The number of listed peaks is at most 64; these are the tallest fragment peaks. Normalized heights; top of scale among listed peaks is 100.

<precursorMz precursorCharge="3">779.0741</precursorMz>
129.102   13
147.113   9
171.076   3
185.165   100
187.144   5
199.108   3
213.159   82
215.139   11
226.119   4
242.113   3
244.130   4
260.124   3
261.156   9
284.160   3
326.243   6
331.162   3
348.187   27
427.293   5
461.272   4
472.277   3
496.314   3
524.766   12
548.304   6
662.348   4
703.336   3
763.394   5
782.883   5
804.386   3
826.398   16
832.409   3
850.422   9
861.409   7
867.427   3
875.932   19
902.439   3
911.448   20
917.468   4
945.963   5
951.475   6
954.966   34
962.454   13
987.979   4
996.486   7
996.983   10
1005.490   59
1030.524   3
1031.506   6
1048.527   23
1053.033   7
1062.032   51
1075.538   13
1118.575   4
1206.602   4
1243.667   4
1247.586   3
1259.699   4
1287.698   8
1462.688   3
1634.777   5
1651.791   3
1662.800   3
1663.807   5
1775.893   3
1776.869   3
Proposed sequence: VIITSAVSSRDGTPTSTNSISNK, near certain
Mods: none
Theoretical neutral mass: 2334.2027 Da
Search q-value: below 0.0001
Organism: Trichoplusia ni
Explained peaks: 129.102 [y1-18], 147.113 [y1], 185.165 [a2], 187.144 [IT-28 internal], 199.108 [TP internal], 213.159 [b2], 215.139 [IT internal], 242.113 [TSA-18 internal], 244.130 [y2-17], 260.124 [TSA internal], 261.156 [y2], 326.243 [b3], 331.162 [y3-17], 348.187 [y3], 427.293 [b4], 461.272 [y4], 496.314 [b5-18], 524.766 [y10(2+)], 548.304 [y5], 662.348 [y6], 763.394 [y7], 782.883 [y15(2+)], 826.398 [y16(2+)], 832.409 [y8-18], 850.422 [y8], 875.932 [y17(2+)], 902.439 [y18-18(2+)], 911.448 [y18(2+)], 945.963 [y19-18(2+)], 951.475 [y9], 954.966 [y19(2+)], 996.486 [y20-18(2+)], 996.983 [y20-17(2+)], 1005.490 [y20(2+)], 1030.524 [y10-18], 1031.506 [y10-17], 1048.527 [y10], 1053.033 [y21-18(2+)], 1062.032 [y21(2+)], 1118.575 [y22(2+)], 1206.602 [y12], 1259.699 [a13], 1287.698 [b13], 1651.791 [y16]

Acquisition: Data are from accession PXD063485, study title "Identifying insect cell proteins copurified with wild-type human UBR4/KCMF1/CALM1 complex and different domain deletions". The analysed material came from Trichoplusia ni. Sample conditions: strain: High Five cells; material: purified recombinant human UBR4/KCMF1/CALM1 complex with copurified insect proteins; extract: HisTrap affinity and size-exclusion purification. Protein digestion was performed with trypsin. MS/MS on Orbitrap Exploris 480, fragmentation by HCD.